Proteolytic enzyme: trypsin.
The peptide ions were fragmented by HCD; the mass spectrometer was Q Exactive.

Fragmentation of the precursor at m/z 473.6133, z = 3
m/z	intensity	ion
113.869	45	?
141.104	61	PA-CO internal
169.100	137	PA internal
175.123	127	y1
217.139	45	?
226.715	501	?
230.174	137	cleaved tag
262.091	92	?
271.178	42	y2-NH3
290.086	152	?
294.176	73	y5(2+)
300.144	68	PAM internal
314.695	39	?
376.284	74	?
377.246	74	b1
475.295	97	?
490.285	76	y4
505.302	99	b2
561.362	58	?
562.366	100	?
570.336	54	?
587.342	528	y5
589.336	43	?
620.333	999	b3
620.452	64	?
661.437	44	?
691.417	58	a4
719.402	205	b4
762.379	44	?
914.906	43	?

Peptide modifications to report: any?
Yes. What should be reported: a TMT 6/10/11-plex tag on the N-terminus.

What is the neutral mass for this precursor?
1417.818 Da, the result of (m/z minus 1.00728) times 3.

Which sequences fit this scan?
[+229.1629]-FQDVLPAMIR (almost certain)

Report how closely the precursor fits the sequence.
The expected m/z is 473.6058, making the error +15.9 ppm.

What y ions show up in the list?
y1, y4 and y5.

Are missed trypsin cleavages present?
No site was missed.

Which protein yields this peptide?
Emb2734 (AXX17_At5g19740, A0A178UQ41), residues 226 to 235 (shared; other genes: 1).